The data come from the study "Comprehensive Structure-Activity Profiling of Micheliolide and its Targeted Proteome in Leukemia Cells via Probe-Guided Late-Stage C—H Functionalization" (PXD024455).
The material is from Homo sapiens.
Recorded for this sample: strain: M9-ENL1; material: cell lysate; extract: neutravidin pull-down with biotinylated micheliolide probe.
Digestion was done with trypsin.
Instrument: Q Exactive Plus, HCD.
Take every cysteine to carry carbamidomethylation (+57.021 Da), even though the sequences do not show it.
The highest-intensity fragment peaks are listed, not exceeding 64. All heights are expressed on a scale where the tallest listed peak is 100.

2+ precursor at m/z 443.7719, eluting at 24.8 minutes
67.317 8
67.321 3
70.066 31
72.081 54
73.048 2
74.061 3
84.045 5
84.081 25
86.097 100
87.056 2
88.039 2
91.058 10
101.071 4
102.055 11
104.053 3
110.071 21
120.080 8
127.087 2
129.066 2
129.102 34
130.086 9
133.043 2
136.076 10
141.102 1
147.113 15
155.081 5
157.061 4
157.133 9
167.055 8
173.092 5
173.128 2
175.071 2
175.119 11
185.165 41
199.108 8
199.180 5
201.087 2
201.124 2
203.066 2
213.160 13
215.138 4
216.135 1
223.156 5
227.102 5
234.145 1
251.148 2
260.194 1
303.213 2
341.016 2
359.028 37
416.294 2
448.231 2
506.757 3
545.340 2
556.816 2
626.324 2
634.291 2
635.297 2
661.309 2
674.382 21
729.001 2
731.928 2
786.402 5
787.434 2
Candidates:
1. VIEELRK | 0.45
2. VLERELK | 0.40
3. VLEELRK | 0.15
Labelled peaks (top candidate): 72.081 -> immonium V, 84.045 -> immonium E-H2O, 84.081 -> immonium K-NH3, 86.097 -> immonium L/I, 102.055 -> immonium E, 129.102 -> y1-H2O, 130.086 -> y1-NH3, 147.113 -> y1, 185.165 -> a2, 213.160 -> b2, 303.213 -> y2, 416.294 -> y3, 545.340 -> y4, 674.382 -> y5